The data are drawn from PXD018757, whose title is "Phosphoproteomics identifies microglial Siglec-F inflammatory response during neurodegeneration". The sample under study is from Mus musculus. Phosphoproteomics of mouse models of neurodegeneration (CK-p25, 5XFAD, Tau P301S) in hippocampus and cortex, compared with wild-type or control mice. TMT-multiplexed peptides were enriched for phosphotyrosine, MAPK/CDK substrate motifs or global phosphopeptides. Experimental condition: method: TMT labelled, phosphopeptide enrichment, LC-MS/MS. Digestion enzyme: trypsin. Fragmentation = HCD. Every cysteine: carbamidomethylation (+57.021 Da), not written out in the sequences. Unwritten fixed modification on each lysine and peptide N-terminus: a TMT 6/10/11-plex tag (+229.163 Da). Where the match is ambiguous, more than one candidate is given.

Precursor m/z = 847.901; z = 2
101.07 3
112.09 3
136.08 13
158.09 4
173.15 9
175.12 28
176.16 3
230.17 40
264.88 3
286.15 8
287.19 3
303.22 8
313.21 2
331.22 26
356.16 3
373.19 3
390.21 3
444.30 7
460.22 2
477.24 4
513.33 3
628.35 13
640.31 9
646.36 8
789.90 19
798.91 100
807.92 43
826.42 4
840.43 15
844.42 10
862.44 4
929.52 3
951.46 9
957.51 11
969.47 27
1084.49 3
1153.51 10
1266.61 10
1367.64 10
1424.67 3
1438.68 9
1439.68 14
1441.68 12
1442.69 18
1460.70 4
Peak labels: precursor-H3PO4++ 798.91, whole tag 230.17, y1 175.12, y8 969.47, b1 331.22, y7 840.43, b4-H3PO4 628.35, imm Y 136.08, b7-H3PO4 957.51, y11-H3PO4 1266.61, b6-H3PO4 844.42, y10-H3PO4 1153.51, y8-H2O 951.46, y5 640.31, y2-NH3 286.15, a1 303.22, b2 444.30, y4 477.24, y1-NH3 158.09, y9 1084.49, b3-H3PO4 513.33, y3 390.21, imm Q 101.07, imm R-NH3 112.09, y3-NH3 373.19, y4-NH3 460.22
Sequence: TLS[Phospho]DESIYSSQR
Confidence in the match: 0.99
PTMs: phosphorylation on S3
Calculated mass: 1693.7763 Da
Bonds covered: 9 of 11
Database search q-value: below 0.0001
Organism: Mus musculus
Precursor neutral mass: 1693.787 Da